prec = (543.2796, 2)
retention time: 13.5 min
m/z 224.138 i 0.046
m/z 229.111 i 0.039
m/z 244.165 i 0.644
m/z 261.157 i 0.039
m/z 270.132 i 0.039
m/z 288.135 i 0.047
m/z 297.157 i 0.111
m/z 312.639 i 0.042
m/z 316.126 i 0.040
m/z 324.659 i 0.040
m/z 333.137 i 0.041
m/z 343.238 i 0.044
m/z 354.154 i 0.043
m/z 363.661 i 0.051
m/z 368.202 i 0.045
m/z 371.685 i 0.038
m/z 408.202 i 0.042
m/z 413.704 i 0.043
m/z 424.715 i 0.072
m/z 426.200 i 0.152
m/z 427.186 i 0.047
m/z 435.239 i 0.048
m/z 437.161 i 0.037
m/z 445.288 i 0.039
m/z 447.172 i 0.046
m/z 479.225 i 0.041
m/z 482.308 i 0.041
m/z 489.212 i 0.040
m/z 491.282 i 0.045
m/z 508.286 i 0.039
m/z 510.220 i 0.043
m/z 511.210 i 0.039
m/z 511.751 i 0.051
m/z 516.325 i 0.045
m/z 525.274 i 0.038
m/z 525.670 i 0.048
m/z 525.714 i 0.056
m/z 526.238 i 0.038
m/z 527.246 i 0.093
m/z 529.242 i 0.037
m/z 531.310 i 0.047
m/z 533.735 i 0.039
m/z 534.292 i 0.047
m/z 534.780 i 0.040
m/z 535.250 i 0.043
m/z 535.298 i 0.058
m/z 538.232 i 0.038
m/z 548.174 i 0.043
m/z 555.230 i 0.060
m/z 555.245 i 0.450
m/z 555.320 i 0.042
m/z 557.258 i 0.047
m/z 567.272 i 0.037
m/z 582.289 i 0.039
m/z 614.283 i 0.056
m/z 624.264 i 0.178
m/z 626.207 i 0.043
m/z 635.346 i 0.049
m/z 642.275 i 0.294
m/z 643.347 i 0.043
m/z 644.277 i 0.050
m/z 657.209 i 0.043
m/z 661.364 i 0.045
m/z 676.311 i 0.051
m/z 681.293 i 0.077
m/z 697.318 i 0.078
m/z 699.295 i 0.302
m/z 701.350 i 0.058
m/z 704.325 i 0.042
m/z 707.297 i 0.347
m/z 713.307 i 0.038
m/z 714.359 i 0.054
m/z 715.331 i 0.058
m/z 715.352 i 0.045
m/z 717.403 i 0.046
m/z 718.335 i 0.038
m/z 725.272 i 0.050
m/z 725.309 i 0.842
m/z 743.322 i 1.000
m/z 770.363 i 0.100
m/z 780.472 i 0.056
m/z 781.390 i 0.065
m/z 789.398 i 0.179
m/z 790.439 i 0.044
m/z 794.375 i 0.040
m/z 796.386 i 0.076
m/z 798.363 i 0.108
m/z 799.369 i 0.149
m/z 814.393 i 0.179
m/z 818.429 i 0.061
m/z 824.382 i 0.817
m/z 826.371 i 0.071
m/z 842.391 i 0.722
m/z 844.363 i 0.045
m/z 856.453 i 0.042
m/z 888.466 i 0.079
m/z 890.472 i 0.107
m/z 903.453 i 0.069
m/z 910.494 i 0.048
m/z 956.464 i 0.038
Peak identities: 244.165 (y2 +PK), 343.238 (y3 +V), 531.310 (y5 +ST), 789.398 (y7 +EE), 888.466 (y8 +V), 297.157 (b3 +QS(-h2o)V), 426.200 (b4 +E), 555.245 (b5 +E), 642.275 (b6 +S), 743.322 (b7 +T), 842.391 (b8 +V), 624.264 (b6-H2O), 725.309 (b7-H2O), 824.382 (b8-H2O), 527.246 (a5), 614.283 (a6), 715.331 (a7), 814.393 (a8), 427.186 (S(-h2o)VEE internal), 447.172 (EEST internal)
Top candidate: QS(-h2o)VEESTVPK (high)
Matched intensity: 57%
Observed mass: 1084.545 Da
Residues whose order the peaks leave open: Q1-S2, P9-K10

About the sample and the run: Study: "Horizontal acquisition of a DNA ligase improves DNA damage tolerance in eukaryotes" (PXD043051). This sample is of Adineta vaga origin. The sample: material: whole animal soluble protein extract. The peptides result from digestion with trypsin. These spectra were measured on timsTOF Pro.